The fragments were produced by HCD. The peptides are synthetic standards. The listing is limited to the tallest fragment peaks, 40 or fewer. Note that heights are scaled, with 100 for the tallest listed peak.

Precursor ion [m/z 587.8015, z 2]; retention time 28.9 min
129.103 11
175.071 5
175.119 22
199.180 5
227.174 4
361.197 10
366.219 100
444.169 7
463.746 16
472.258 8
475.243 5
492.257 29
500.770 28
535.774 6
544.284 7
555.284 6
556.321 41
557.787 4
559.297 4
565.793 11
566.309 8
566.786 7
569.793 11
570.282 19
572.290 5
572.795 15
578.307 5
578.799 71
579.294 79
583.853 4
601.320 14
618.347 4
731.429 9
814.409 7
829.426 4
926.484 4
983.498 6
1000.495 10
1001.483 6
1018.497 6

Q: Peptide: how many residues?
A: 10 residues in total.

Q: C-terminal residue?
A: Arginine [R].

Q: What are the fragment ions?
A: 366.219: y5++ | 579.294: p-NH3++ | 578.799: p-H2O++ | 492.257: y8-NH3++ | 500.770: y8++ | 175.119: y1 | 463.746: y7-NH3++ | 601.320: y4-NH3 | 1000.495: b9 | 361.197: y2 | 731.429: y5 | 472.258: y7++ | 814.409: b8 | 444.169: b5 | 544.284: y9++ | 983.498: y8-NH3 | 535.774: y9-NH3++ | 175.071: b2 | 829.426: y6-NH3 | 926.484: y7-NH3 | 618.347: y4

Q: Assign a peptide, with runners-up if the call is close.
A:
#1 SSGPDLTRWR 0.99